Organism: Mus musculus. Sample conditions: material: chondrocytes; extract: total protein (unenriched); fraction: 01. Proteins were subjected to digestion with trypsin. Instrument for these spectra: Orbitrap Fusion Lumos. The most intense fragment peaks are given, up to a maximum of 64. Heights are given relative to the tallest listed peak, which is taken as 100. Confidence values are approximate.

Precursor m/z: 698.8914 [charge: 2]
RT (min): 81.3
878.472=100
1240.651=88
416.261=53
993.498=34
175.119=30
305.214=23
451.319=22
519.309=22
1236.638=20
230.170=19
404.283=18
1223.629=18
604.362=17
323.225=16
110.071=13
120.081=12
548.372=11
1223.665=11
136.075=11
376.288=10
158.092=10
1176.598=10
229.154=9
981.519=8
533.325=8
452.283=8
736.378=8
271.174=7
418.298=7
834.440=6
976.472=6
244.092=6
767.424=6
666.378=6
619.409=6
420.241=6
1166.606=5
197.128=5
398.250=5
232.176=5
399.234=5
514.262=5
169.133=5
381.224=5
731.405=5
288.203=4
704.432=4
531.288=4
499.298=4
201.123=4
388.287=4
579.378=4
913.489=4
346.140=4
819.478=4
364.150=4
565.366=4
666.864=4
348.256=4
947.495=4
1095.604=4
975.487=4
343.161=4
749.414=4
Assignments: 175.119 -> y1, 288.203 -> y2, 416.261 -> y3, 531.288 -> y4, 731.405 -> y6, 878.472 -> y7, 993.498 -> y8, 404.283 -> b1, 519.309 -> b2, 666.378 -> b3, 767.424 -> b4, 981.519 -> b6, 158.092 -> y1-NH3, 271.174 -> y2-NH3, 398.250 -> y3-H2O, 399.234 -> y3-NH3, 514.262 -> y4-NH3, 975.487 -> y8-H2O, 976.472 -> y8-NH3, 749.414 -> b4-H2O, 376.288 -> a1, 201.123 -> int TV, 244.092 -> int DQ, 343.161 -> int VDQ, 346.140 -> int N(deam)FT-H2O, 364.150 -> int N(deam)FT, 120.081 -> imm(F), 305.214 -> tag ion
Top candidate: (tmtpro)-VN(deam)FTVDQIR
Reliability: high
Could also be: n/a
Mass error: -0.0 ppm; Bond coverage: 8 of 8; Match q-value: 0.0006; From protein: Elongation factor 2 (Eef2, P58252); Residues: 2-10; Observed mass: 1395.768 Da; Residues the ladder does not order: none